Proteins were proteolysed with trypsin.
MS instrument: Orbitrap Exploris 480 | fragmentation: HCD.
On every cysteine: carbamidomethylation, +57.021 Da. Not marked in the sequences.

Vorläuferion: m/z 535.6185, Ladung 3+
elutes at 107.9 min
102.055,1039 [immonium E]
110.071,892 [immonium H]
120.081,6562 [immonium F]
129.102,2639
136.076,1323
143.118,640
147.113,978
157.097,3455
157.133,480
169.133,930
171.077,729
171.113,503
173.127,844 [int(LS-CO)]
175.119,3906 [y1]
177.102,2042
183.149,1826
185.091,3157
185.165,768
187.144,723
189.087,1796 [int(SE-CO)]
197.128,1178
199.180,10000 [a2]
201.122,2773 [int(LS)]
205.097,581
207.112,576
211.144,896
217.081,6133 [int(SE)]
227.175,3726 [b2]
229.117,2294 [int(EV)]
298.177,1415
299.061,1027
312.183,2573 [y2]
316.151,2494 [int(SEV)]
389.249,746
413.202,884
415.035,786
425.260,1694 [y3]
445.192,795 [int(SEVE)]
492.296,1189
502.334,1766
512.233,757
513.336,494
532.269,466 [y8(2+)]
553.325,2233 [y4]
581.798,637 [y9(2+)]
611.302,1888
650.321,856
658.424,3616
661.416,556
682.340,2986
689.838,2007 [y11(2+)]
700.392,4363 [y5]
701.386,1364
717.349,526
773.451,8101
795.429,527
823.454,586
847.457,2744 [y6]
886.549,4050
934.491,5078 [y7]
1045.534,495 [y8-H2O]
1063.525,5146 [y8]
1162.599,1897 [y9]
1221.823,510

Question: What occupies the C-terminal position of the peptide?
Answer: Arginine (R)

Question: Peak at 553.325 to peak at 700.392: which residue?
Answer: The residue mass of phenylalanine (F) is 147.068, which matches the gap of 147.067.

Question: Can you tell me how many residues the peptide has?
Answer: It has 13 residues.

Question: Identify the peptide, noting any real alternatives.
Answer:
1. ILSEVESFFQIHR, probability 99%

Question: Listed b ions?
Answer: b2.